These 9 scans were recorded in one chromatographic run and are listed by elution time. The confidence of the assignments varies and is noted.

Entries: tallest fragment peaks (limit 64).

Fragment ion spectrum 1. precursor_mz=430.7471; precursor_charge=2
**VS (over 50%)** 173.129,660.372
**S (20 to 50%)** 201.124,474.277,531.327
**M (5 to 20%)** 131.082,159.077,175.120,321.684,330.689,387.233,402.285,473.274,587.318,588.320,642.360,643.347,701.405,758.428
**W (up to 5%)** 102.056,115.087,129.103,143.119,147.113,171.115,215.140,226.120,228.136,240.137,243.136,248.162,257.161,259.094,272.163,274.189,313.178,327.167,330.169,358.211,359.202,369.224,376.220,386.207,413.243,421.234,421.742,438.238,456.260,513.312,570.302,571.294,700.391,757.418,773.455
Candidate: SLEEKVR
Conf.: 99%
Mods: none
Precursor mass error: +3.8 ppm
Explained peaks:
660.372	y5
173.129	a2
531.327	y4
201.124	b2
321.684	y5-H2O^2
387.233	y6^2
402.285	y3
642.360	y5-H2O
175.120	y1
330.689	y5^2
643.347	y5-NH3
274.189	y2
421.742	prec-H2O^2
330.169	b3
102.056	immonium E
773.455	y6
243.136	internal LE
257.161	y2-NH3
513.312	y4-H2O
215.140	internal LE-CO
259.094	internal EE
Apparently also in the isolation window: TGLNPQTK, charge 2, m/z 429.74; its peaks: y1 147.113, b2 159.077, y2 248.162, b3 272.163, y3 376.220, b4 386.207, y4 473.274, y5 587.318

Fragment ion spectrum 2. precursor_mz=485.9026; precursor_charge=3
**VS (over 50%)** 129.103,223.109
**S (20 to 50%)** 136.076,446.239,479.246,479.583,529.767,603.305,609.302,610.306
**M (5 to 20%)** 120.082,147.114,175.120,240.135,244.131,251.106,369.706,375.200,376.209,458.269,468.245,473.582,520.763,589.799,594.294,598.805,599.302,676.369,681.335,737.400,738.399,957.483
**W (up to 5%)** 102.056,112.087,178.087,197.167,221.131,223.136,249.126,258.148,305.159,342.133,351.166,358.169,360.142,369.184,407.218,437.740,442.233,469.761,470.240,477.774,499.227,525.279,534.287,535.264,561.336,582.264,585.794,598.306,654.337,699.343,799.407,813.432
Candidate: SYFTGSHDGKTQK
Conf.: 99%
Mods: none
Precursor mass error: +4.8 ppm
Explained peaks:
129.103	y1-H2O
223.109	a2
136.076	immonium Y
479.246	y9^2
603.305	y11^2
529.767	y10^2
120.082	immonium F
594.294	y11-H2O^2
957.483	y9
251.106	b2
676.369	y6
147.114	y1
520.763	y10-H2O^2
407.218	y7^2
813.432	y7
561.336	y5
470.240	y9-H2O^2
258.148	y2-NH3
582.264	b11-H2O^2
499.227	b4
Apparently also in the isolation window: EKEETVKYAAER, charge 3, m/z 484.92; its peaks: y1 175.120, y3 375.200, y4 446.239, y5 609.302, y6 737.400

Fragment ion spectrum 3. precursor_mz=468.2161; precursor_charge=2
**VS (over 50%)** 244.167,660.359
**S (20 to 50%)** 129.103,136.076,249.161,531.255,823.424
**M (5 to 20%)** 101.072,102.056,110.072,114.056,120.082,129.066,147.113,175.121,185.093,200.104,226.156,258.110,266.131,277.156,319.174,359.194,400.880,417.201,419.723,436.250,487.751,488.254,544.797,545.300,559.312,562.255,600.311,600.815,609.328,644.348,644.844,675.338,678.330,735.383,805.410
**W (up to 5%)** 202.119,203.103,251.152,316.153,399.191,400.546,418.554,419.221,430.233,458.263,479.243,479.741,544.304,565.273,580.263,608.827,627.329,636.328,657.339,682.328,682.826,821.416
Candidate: AGEFPDGSR
Conf.: 90%
Mods: none
Precursor mass error: +3.4 ppm
Explained peaks:
531.255	y5
120.082	immonium F
175.121	y1
258.110	b3
101.072	a2
678.330	y6
319.174	y3
102.056	immonium E
266.131	y5^2
129.066	b2
Apparently also in the isolation window: IYTTVDPK, charge 2, m/z 468.76; its peaks: y1 147.113, y2 244.167, b2 277.156, y3 359.194, y4 458.263, y5 559.312, y6 660.359, y7 823.424

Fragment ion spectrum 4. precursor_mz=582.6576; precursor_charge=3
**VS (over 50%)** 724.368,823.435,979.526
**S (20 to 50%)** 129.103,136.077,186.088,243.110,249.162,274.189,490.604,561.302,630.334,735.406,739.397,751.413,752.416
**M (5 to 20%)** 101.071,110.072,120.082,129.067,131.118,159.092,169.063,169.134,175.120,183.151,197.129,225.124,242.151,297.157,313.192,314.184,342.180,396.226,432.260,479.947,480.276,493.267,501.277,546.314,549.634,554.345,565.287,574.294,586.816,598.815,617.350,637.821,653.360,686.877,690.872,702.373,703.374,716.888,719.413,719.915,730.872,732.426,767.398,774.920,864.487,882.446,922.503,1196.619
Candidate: YLPIGAKEDKEIDVR
Conf.: 90%
Mods: none
Precursor mass error: +8.6 ppm
Explained peaks:
735.406	y13^2
136.077	immonium Y
249.162	a2
274.189	y2
630.334	y11^2
490.604	y13^3
175.120	y1
686.877	y12^2
Apparently also in the isolation window: GQGVVYESIGR, charge 2, m/z 582.81; its peaks: b2 186.088, b3 243.110, b4 342.180, y4 432.260, y5 561.302, y6 724.368, y7 823.435, y8 922.503, y9 979.526

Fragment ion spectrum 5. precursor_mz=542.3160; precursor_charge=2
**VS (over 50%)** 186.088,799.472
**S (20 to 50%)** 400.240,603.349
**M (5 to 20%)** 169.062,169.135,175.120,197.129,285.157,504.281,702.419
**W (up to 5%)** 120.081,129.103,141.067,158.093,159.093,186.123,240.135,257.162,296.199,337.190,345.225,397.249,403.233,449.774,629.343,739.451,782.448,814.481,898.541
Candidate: ANVPVVTLDR
Conf.: 99%
Mods: none
Precursor mass error: +8.3 ppm
Explained peaks:
799.472	y7
186.088	b2
603.349	y5
400.240	y7^2
702.419	y6
169.135	internal VP-CO
504.281	y4
197.129	internal VP
175.120	y1
169.062	b2-NH3
285.157	b3
898.541	y8
158.093	a2
257.162	a3
403.233	y3
296.199	internal VPV
449.774	y8^2
782.448	y7-NH3
397.249	internal PVVT

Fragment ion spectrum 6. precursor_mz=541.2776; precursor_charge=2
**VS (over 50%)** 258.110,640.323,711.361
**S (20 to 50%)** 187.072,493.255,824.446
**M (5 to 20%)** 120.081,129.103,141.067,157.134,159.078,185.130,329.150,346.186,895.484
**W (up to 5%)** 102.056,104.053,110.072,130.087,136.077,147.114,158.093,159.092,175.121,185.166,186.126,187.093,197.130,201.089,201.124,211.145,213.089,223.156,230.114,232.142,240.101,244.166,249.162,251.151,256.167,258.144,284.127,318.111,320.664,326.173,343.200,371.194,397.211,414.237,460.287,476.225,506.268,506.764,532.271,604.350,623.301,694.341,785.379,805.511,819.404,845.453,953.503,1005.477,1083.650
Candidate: GEALAFFNGR
Conf.: 99%
Mods: none
Precursor mass error: +5.0 ppm
Explained peaks:
711.361	y6
640.323	y5
258.110	b3
187.072	b2
493.255	y4
824.446	y7
895.484	y8
159.078	a2
157.134	internal AL-CO
185.130	internal AL
120.081	immonium F
346.186	y3
175.121	y1
371.194	b4
343.200	a4
102.056	immonium E
232.142	y2
201.089	internal EA
256.167	internal ALA
320.664	y5^2
532.271	prec-H2O^2
240.101	b3-H2O
230.114	a3
476.225	y4-NH3
694.341	y6-NH3
623.301	y5-NH3
158.093	y1-NH3

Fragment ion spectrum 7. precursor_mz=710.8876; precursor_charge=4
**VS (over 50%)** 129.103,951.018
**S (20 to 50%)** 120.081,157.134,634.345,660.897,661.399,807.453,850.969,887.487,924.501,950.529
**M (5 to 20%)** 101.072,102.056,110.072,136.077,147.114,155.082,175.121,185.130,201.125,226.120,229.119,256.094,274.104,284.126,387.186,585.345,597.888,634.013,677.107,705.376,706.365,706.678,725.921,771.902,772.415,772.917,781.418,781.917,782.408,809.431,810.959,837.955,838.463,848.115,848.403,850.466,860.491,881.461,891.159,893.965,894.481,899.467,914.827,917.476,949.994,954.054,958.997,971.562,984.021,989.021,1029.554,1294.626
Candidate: GTDIVLGEGVPQLGGLHIIGTERHESR
Conf.: 60%
Explained peaks:
950.529	y17^2
634.013	y17^3
838.463	y15^2 M+1
781.917	y14^2 M+1
837.955	y15^2
706.365	prec-H2O^4
110.072	immonium H
102.056	immonium E
781.418	y14^2
256.094	b3-H2O
101.072	immonium Q
772.917	y14-H2O^2 M+1
175.121	y1
387.186	b4
772.415	y14-H2O^2
274.104	b3

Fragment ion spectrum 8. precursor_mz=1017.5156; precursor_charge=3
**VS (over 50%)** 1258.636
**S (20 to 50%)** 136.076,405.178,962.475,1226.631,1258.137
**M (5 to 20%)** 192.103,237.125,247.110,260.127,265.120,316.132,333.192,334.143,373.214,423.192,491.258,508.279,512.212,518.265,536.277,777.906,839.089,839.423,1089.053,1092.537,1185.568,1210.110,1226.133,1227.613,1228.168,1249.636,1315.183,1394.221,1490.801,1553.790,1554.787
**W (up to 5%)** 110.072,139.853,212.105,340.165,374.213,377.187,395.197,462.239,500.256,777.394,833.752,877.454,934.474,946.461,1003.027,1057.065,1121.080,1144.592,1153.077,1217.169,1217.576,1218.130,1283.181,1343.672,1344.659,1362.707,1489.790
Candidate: YTSALPNQGDLSLHPIGTGPFM[Oxidation]FKEWK
Conf.: 90%
Mods: oxidation on M22
Precursor mass error: +7.9 ppm
Explained peaks:
405.178	b4-H2O
1258.137	y22^2
136.076	immonium Y
423.192	b4
334.143	b3-H2O
508.279	a5
1554.787	y13 M+1
265.120	b2
518.265	b5-H2O
237.125	a2
536.277	b5
1553.790	y13
373.214	internal TSAL
260.127	internal TSA
1226.133	y22-CH4SO^2
1249.636	y22-NH3^2
512.212	internal PNQGD
1185.568	y9
333.192	y2
247.110	b2-H2O
1490.801	y13-CH4SO M+1
1489.790	y13-CH4SO
340.165	internal PNQ
395.197	a4
777.394	y13^2
110.072	immonium H
1343.672	y11
462.239	y3

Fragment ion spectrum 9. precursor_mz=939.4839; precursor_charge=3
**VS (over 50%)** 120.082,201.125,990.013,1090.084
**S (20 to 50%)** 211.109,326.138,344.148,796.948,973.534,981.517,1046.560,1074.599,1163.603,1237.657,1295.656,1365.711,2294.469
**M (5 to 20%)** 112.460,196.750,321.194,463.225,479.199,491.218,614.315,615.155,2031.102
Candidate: EVDFFSIGTNDLIQYTTAVDRLNGK
Conf.: 90%
Mods: none
Precursor mass error: +9.6 ppm
Explained peaks:
990.013	y18^2
120.082	immonium F
1090.084	y20^2
201.125	a2
344.148	b3
326.138	b3-H2O
1237.657	y11
1365.711	y12
1046.560	y19^2
973.534	y9
1074.599	y10
981.517	y18-NH3^2
1163.603	y21^2
211.109	b2-H2O
491.218	b4

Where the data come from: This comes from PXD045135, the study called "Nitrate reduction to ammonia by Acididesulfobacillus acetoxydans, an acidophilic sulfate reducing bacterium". In terms of species, the sample is from Acididesulfobacillus acetoxydans. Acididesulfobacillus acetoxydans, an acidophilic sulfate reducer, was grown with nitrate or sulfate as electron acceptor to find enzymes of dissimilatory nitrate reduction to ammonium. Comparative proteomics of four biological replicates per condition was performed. Cells sonicated, proteins reduced, alkylated, captured by protein aggregation capture, trypsin digested, C8 cleanup; nanoLC EASY-nLC1000 C18 50 min gradient, Orbitrap Exploris 480 DDA, MaxQuant LFQ. Sample details: strain: DSM 29876; material: cells; medium: anoxic basal medium with glycerol and yeast extract; time: mid-exponential phase; treatment: nitrate as electron acceptor (20 mM nitrate). Proteolysis was carried out with trypsin. The measurements used Orbitrap Exploris 480 as the mass spectrometer and HCD for fragmentation.